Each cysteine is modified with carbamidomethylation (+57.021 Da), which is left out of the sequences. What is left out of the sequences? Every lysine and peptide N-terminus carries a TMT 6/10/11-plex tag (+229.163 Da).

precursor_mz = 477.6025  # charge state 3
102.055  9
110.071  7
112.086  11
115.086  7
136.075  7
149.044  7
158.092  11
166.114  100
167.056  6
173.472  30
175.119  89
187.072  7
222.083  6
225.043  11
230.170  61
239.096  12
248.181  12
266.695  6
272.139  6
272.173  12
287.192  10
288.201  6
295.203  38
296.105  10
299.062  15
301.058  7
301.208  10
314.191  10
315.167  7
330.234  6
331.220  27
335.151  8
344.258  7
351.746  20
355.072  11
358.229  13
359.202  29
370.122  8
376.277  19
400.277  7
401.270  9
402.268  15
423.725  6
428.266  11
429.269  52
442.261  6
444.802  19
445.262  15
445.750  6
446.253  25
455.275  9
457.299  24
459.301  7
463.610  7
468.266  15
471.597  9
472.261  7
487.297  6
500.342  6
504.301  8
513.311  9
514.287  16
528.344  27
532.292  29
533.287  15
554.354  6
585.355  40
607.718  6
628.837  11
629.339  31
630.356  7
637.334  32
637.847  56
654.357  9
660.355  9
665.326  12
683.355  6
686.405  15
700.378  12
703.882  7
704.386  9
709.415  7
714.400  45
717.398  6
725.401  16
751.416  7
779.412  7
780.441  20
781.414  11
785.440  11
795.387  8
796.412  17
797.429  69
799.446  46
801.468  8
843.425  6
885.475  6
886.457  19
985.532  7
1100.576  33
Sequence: GAAVGEATVDRR
Chance of being right: 99%
Modified residues: only the fixed ones
Elemental formula: C56[13C]4H104N19[15N]O20
Monoisotopic mass: 1429.7840 Da
Explained intensity: 42%
Bond coverage: 9 of 11
From protein: PX domain-containing protein (CHLRE_02g095102v5, A0A2K3E1S3)
Protein positions: 360-371
Organism: Chlamydomonas reinhardtii
Measured neutral mass: 1429.786 Da
Residues the ladder does not order: V4-G5, T8-V9
Fragment ions: Imm-E (102.055); Imm-R-NH3 (112.086); y1-NH3 (158.092); y2²⁺ (166.114); y1 (175.119); tag ion (230.170); b1 (287.192); y2-NH3 (314.191); y5-NH3²⁺ (315.167); a2 (330.234); y2 (331.220); b2 (358.229); y6²⁺ (359.202); a3 (401.270); y7²⁺ (423.725); b3 (429.269); y3 (446.253); prec-H2O³⁺ (471.597); b5 (585.355); b11²⁺ (628.837); y5-NH3 (629.339); a6 (686.405); y6-NH3 (700.378); b6 (714.400); y6 (717.398); b7 (785.440); b10 (1100.576)

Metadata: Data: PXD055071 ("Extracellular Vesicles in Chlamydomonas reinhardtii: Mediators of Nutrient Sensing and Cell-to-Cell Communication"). Taxon: Chlamydomonas reinhardtii. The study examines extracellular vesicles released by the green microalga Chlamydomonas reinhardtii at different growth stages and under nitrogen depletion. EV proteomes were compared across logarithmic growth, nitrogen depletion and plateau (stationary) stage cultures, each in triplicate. The sample: material: extracellular vesicles from culture medium. The proteins underwent trypsin digestion. Instrument = Orbitrap Fusion; fragmentation = HCD.